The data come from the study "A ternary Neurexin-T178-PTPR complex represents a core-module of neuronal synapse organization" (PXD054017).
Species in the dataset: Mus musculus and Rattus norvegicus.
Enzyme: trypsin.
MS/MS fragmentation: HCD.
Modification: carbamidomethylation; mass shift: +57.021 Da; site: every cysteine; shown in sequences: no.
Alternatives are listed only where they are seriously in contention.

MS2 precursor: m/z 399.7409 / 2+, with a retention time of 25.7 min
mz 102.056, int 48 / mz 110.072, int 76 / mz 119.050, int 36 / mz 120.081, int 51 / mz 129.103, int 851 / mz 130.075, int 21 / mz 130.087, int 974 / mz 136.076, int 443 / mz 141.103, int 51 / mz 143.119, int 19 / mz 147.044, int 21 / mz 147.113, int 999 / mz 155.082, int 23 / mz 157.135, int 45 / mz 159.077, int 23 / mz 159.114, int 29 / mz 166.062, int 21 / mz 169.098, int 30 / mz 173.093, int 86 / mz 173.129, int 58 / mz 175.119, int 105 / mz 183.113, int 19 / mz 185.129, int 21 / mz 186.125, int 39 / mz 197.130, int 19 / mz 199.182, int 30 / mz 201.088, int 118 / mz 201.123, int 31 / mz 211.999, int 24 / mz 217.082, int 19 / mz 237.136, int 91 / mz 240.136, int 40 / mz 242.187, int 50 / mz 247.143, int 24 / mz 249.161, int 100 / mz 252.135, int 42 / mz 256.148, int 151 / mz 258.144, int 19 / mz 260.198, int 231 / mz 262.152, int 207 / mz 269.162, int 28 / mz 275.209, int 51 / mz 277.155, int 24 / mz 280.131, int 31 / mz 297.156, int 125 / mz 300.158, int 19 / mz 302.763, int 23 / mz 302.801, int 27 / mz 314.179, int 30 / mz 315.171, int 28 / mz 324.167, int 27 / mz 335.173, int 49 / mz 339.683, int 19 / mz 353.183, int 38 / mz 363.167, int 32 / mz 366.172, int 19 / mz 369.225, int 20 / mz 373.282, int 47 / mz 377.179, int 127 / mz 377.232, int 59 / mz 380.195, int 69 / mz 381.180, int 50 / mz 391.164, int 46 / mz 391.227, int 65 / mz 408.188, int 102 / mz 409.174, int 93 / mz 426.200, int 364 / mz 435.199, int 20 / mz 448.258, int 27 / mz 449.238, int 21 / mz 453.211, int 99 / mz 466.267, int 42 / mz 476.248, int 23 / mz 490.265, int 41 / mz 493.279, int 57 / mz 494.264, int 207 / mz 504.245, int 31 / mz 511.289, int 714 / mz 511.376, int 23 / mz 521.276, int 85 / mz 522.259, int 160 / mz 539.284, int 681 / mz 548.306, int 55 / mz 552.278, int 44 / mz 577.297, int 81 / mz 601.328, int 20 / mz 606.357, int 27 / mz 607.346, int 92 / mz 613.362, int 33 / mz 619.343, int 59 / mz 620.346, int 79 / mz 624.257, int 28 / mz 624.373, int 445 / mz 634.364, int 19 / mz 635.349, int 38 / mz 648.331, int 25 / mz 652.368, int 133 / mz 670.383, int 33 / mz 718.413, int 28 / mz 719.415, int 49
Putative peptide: QAPELLK, 55%
Measured neutral mass: 797.467 Da
Annotated peaks: 147.113 y1+ | 260.198 y2+ | 373.282 y3+ | 297.156 b3+ | 426.200 b4+ | 539.284 b5+ | 652.368 b6+ | 129.103 y1-H2O+ | 130.087 y1-NH3+ | 242.187 y2-H2O+ | 280.131 b3-NH3+ | 408.188 b4-H2O+ | 409.174 b4-NH3+ | 521.276 b5-H2O+ | 522.259 b5-NH3+ | 634.364 b6-H2O+ | 635.349 b6-NH3+ | 269.162 a3+ | 511.289 a5+ | 624.373 a6+ | 391.227 precursor-NH3++ | 141.103 AP-CO internal | 169.098 AP internal | 102.056 imm E